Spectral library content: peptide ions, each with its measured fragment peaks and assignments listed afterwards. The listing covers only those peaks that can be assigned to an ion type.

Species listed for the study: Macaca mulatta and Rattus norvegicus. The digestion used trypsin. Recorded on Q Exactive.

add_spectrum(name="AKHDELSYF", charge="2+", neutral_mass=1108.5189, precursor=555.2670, peaks=[(84.045,0.085,"immonium E-H2O"),(84.081,0.122,"immonium K-NH3"),(86.097,0.341,"immonium L/I"),(102.055,0.100,"immonium E"),(110.071,0.075,"immonium H"),(120.081,1.000,"immonium F"),(136.075,0.593,"immonium Y"),(166.086,0.322,"y1"),(173.128,0.026,"internal-LS-CO"),(183.112,0.056,"b2-NH3"),(201.124,0.041,"internal-LS"),(223.107,0.130,"internal-SY-CO"),(251.101,0.018,"internal-SY"),(253.092,0.055,"internal-HD"),(329.148,0.108,"y2"),(364.121,0.017,"internal-HDE-H2O"),(382.133,0.047,"internal-HDE"),(452.223,0.019,"b4"),(495.216,0.051,"internal-HDEL"),(564.240,0.048,"b5-NH3"),(581.265,0.026,"b5"),(676.337,0.020,"b6-H2O"),(694.343,0.065,"b6"),(763.365,0.061,"b7-H2O"),(781.388,0.094,"b7"),(944.439,0.024,"b8")])
Assignment confidence: very high

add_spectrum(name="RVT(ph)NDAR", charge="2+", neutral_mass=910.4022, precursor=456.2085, peaks=[(72.081,0.047,"immonium V"),(112.087,0.088,"immonium R-NH3"),(157.108,0.036,"y1-H2O"),(158.092,0.059,"y1-NH3"),(175.119,0.143,"y1"),(228.181,0.011,"a2"),(229.129,0.037,"y2-NH3"),(246.155,1.000,"y2"),(256.176,0.056,"b2"),(339.212,0.091,"b3-H3PO4"),(361.180,0.014,"y3"),(407.219,0.756,"parent-H3PO4++"),(475.225,0.040,"y4"),(558.259,0.022,"y5-H3PO4"),(568.282,0.520,"b5-H3PO4"),(639.320,0.017,"b6-H3PO4"),(657.328,0.053,"y6-H3PO4"),(666.265,0.068,"b5")])
Assignment confidence: very high

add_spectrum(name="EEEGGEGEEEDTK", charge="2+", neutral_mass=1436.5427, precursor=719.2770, peaks=[(102.055,0.539,"a1"),(129.102,0.404,"y1-H2O"),(130.086,0.100,"y1-NH3"),(147.112,0.223,"y1"),(231.096,0.476,"a2"),(241.081,0.814,"b2-H2O"),(244.092,0.281,"internal-EGG"),(248.159,0.435,"y2"),(259.091,0.353,"b2"),(298.101,0.108,"internal-EEG-H2O"),(316.112,0.095,"internal-EEG"),(363.185,0.258,"y3"),(370.123,0.111,"b3-H2O"),(388.133,0.125,"b3"),(427.144,0.144,"b4-H2O"),(484.164,0.120,"b5-H2O"),(492.227,0.289,"y4"),(621.269,0.331,"y5"),(750.308,0.120,"y6"),(789.319,0.157,"y7-H2O"),(807.333,1.000,"y7"),(936.373,0.154,"y8"),(993.387,0.211,"y9"),(1033.393,0.100,"y10-NH3"),(1050.417,0.615,"y10"),(1161.445,0.102,"y11-H2O"),(1179.452,0.284,"y11")])
Assignment confidence: very high

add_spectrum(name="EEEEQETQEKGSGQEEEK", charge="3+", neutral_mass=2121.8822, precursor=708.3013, peaks=[(147.112,0.156,"y1"),(230.112,0.092,"internal-TQ"),(231.096,0.394,"a2"),(240.096,0.212,"internal-EQ-H2O"),(241.080,1.000,"b2-H2O"),(258.107,0.206,"internal-EQ"),(258.143,0.179,"y2-H2O"),(259.090,0.381,"b2"),(276.153,0.207,"y2"),(341.143,0.079,"internal-QET-H2O"),(359.153,0.102,"internal-QET"),(370.121,0.242,"b3-H2O"),(387.190,0.075,"y3-H2O"),(388.134,0.062,"b3"),(405.196,0.078,"y3"),(496.237,0.092,"y9++"),(499.166,0.070,"b4-H2O"),(534.238,0.093,"y4"),(551.751,0.072,"y10-H2O++"),(615.778,0.071,"y11-H2O++"),(616.278,0.144,"y11-NH3++"),(624.782,0.063,"y11++"),(675.307,0.312,"y12++"),(719.316,0.189,"y6"),(730.821,0.162,"y13-H2O++"),(739.828,0.272,"y13++"),(794.850,0.086,"y14-H2O++"),(795.346,0.335,"y14-NH3++"),(803.859,0.126,"y14++"),(806.345,0.111,"y7"),(845.353,0.085,"y8-H2O"),(859.372,0.137,"y15-H2O++"),(863.367,0.572,"y8"),(868.376,0.147,"y15++"),(924.390,0.102,"y16-NH3++"),(932.898,0.133,"y16++"),(991.463,0.220,"y9"),(1120.503,0.143,"y10"),(1349.621,0.094,"y12")])
Assignment confidence: very high